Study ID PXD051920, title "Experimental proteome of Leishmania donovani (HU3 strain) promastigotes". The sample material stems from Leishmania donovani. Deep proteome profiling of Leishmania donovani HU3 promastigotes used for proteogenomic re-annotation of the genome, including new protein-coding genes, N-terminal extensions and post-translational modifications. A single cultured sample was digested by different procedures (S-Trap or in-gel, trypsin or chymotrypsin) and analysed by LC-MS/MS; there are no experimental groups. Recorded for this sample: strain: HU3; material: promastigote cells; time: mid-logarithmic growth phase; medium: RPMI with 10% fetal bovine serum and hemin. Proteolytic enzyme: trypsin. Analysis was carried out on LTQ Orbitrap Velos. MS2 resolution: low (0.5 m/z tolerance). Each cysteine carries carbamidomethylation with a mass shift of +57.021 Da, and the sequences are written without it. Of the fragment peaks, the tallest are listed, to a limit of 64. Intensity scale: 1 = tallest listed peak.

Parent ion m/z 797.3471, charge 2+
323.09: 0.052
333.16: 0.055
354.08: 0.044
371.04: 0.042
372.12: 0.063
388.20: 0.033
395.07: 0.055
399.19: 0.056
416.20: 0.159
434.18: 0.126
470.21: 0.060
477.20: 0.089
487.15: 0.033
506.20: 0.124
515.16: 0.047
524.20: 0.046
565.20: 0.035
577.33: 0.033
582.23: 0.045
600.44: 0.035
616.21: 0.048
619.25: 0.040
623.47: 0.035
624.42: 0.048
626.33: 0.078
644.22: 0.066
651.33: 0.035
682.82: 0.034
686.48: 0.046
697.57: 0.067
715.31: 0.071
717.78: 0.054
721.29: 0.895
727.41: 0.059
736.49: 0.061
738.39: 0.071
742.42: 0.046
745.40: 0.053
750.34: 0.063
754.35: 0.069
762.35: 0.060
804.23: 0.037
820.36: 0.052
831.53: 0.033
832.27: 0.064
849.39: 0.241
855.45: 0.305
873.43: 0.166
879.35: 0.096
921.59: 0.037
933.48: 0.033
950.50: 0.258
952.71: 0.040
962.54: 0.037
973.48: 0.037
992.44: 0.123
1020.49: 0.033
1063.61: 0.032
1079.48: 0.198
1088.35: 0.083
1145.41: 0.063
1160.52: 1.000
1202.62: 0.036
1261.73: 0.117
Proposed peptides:
#1 DDFHSIEMIGGGCR (prob. 0.90)
Modifications: only the fixed ones
Elemental formula: C65H100N20O23S2
Mass error: +5.3 ppm
Backbone bonds with an ion: 8 of 13
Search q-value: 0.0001
Fragment assignments: [(487.15, "a4"), (506.20, "y5"), (515.16, "b4"), (619.25, "y6"), (715.31, "b6"), (750.34, "y7"), (879.35, "y8"), (992.44, "y9"), (1079.48, "y10"), (1088.35, "b9"), (1145.41, "b10"), (1202.62, "b11")]